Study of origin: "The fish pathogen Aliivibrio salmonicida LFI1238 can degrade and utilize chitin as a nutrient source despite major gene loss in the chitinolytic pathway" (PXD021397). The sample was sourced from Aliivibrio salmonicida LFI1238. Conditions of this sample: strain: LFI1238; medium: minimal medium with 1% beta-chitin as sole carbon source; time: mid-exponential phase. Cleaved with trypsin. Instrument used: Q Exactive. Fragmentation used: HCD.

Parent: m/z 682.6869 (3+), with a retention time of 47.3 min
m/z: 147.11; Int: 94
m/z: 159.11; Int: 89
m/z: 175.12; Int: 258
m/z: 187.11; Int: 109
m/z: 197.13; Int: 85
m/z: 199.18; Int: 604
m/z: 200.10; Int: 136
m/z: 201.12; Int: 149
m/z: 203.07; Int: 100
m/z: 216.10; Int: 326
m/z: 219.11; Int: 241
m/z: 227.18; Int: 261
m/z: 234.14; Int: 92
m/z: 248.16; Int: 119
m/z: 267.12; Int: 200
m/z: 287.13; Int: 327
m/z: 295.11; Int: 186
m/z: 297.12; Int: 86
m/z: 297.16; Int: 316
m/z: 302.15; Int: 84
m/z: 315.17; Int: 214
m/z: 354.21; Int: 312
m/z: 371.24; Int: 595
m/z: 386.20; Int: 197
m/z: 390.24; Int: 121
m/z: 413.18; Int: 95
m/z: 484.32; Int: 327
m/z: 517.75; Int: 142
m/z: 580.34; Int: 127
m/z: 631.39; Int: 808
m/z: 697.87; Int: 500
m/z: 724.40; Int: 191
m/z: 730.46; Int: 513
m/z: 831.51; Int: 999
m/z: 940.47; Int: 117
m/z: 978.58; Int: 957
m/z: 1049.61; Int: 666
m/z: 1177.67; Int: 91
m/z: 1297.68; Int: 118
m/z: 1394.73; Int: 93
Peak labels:
  147.11 y1
  199.18 a2
  227.18 b2
  248.16 y2
  390.24 b3
  697.87 y12++
  724.40 y6
  940.47 y8
  1297.68 y11
  1394.73 y12
Peptide matches:
1. LIYMMPPFISEPEHITK (99%)
Precursor error: +1.1 ppm
Share of listed intensity explained: 20%
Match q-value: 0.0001
Protein: Adenosylmethionine-8-amino-7-oxononanoate aminotransferase (bioA, B6ESC8)
Location: 397-413
Protein's organism: Aliivibrio salmonicida
Measured neutral mass: 2045.039 Da
Order not shown by the fragments: P7-I9, S10-E11, P12-I15
Probably mixed in: VSQAFTVFLPVR, 2+, precursor 682.39. Ions: y1 175.12, b2 187.11, b3 315.17, y3 371.24, b4 386.20, y4 484.32, y5 631.39, y6 730.46, y7 831.51, y8 978.58, y9 1049.61, y10 1177.67